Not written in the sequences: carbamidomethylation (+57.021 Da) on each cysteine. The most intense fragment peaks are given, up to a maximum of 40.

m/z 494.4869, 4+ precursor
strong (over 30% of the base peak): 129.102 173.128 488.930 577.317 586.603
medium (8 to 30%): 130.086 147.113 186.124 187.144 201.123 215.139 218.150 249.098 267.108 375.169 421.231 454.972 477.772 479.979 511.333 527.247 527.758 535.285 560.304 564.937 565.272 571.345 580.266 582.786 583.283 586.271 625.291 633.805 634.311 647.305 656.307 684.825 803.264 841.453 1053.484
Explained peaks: 173.128 is a(2); 129.102 is y(1)-18; 147.113 is y(1); 201.123 is b(2); 841.453 is y(7); 130.086 is y(1)-17; 535.285 is y(9)^2; 421.231 is y(7)^2; 477.772 is y(8)^2; 625.291 is y(15)^3; 511.333 is y(4)
Possible peptides:
- TVEHM[Oxidation]YEDISQDHVKK | 90%
PTMs: oxidation on M5
Molecular formula: C84H131N23O30S
Precursor mass error: +1.6 ppm
Intensity explained: 38%
From protein: Ubiquitin-like-conjugating enzyme ATG3 (ATG3, Q9NT62)
Residues: 228-243

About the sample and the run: In terms of species, the sample is from Homo sapiens. Fragmentation mode: HCD.